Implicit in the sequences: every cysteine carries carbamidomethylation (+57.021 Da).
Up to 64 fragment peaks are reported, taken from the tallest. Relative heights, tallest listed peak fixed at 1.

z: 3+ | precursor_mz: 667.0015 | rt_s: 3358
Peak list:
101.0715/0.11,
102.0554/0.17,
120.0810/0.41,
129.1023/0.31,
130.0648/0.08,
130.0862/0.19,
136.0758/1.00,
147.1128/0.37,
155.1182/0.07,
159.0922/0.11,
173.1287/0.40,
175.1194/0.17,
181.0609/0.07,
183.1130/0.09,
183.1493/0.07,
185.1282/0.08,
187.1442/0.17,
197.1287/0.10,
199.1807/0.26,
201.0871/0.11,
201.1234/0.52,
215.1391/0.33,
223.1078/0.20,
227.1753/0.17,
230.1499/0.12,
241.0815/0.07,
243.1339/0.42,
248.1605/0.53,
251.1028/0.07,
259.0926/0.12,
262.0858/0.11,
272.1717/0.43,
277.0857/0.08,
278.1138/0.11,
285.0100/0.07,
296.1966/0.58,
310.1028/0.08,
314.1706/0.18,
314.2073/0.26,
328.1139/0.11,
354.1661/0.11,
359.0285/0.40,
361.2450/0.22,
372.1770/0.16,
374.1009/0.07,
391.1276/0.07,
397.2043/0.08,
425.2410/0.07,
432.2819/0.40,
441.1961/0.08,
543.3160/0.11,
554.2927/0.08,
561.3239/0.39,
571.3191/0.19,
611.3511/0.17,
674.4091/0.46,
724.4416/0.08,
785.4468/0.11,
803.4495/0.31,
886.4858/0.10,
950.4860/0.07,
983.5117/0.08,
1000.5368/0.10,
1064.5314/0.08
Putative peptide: LSLLEESYNM(ox)ELEALTK
Confidence: 99%
Elemental formula: C87H143N19O32S
Calculated mass: 1997.9867 Da
Error: -2.0 ppm
Species: Homo sapiens
Order not shown by the fragments: L1-S2, L4-Y8
Marked peaks:
136.0758 Y immonium
296.1966 b3-H2O
248.1605 y2
201.1234 b2
674.4091 y6
243.1339 LE internal
173.1287 a2
432.2819 y4
561.3239 y5
147.1128 y1
215.1391 LT internal
129.1023 y1-H2O
803.4495 y7
199.1807 LL-CO internal
314.2073 b3
361.2450 y3
223.1078 SY-CO internal
130.0862 y1-NH3
314.1706 LEA internal
227.1753 LL internal
187.1442 LT-CO internal
102.0554 E immonium
372.1770 LEE internal
230.1499 y2-H2O
259.0926 EE internal
354.1661 LEE-H2O internal
278.1138 YN internal
543.3160 y5-H2O
262.0858 NM(ox) internal
201.0871 EA internal
785.4468 y7-H2O
1000.5368 y9-CH4SO
197.1287 LT-H2O internal
886.4858 y8-CH4SO
183.1130 b2-H2O
185.1282 AL internal
277.0857 M(ox)E internal
1064.5314 y9
241.0815 EE-H2O internal
950.4860 y8
251.1028 SY internal
391.1276 NM(ox)E internal

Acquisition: Sampled organism(s): Homo sapiens. Conditions of this sample: material: ejaculated spermatozoa. The sample was digested using trypsin. Fragmentation: HCD.